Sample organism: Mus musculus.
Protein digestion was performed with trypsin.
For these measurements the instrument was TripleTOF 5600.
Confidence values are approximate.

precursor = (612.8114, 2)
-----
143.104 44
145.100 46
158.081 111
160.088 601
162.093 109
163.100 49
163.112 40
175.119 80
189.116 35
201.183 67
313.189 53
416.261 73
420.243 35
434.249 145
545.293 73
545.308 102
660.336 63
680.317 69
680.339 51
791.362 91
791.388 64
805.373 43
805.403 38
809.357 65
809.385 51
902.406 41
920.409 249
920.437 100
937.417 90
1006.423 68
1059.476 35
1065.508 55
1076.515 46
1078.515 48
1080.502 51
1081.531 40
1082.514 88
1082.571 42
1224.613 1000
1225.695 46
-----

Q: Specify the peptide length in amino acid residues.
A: 7 residues long.

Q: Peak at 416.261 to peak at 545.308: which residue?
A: Subtraction gives 129.047, which matches the residue mass of glutamate (E) (129.043).

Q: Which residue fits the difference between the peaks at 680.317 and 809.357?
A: The spacing of 129.040 matches glutamate (E), whose residue mass is 129.043.

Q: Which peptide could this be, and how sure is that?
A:
* (itraq8)-EMDEQIR, 99%

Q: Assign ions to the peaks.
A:
- 175.119: y1
- 416.261: y3
- 434.249: b1
- 545.308: y4
- 660.336: y5
- 680.317: b3
- 791.362: y6
- 809.357: b4
- 920.409: b5-NH3
- 937.417: b5
- 1224.613: precursor

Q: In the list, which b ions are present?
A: b1, b3, b4 and b5.